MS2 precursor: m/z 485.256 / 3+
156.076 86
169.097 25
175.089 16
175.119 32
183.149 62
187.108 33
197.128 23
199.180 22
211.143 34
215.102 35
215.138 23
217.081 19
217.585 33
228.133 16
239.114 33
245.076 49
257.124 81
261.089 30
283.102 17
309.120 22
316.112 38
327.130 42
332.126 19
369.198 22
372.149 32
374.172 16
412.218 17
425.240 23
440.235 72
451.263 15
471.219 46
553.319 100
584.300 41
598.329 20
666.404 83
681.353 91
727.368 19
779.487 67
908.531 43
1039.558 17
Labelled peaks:
175.12: y1
369.20: y3
440.24: y4
553.32: y5
666.40: y6
779.49: y7
908.53: y8
215.10: b2
187.11: a2
316.11: internal DEA
332.13: internal EAM
374.17: internal MEL
Candidate: VDEAMELIIAHGR
Certainty: 90%
Next best: none in contention
PTMs: none
Formula: C62H104N18O20S
Calculated mass: 1452.7395 Da
Intensity explained: 37%
Backbone bonds with an ion: 8 of 12
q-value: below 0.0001
Protein's organism: Homo sapiens
Precursor neutral mass: 1452.746 Da

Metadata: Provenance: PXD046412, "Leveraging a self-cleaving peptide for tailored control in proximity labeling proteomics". The biological source of the sample is Homo sapiens. The sample: material: cells; extract: streptavidin pull-down of biotinylated proteins. Enzyme used for proteolysis: trypsin. Measurements were performed with Q Exactive HF as the instrument. The software merged each recognised isotope cluster into one peak at charge 1.